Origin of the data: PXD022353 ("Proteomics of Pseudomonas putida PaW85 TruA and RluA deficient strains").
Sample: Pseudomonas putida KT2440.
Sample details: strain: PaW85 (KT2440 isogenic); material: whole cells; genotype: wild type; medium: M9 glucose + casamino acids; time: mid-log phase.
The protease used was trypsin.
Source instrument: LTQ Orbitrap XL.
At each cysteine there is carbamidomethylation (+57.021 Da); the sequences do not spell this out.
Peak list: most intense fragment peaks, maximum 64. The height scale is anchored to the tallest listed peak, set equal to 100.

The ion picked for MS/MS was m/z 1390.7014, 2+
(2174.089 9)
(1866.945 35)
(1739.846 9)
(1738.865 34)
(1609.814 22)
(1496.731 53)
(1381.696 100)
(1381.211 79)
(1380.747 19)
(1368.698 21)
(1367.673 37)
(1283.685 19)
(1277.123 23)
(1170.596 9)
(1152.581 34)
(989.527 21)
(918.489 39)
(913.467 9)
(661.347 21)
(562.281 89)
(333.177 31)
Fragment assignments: 333.177 -> y3+ +GEK; 562.281 -> y5+ +TQ; 661.347 -> y6+ +V; 918.489 -> y9+ +SGL; 989.527 -> y10+ +A; 1152.581 -> y11+ +Y; 1367.673 -> y13+ +SQ; 1496.731 -> y14+ +E; 1609.814 -> y15+ +I; 1738.865 -> y16+ +E; 1866.945 -> y17+ +K; 1277.123 -> y24++; 913.467 -> b9+; 1170.596 -> b11+ +KE; 1283.685 -> b12+ +I; 1381.211 -> precursor-H2O++; 1381.696 -> precursor-NH3++
Interpretation: IIGNATDEVKEIESQYASGLVTQGEK selected as M+1
Match confidence: 90%
PTMs: none; Elemental formula: C119H195N31O45; Observed mass: 2779.388 Da (M+1 peak)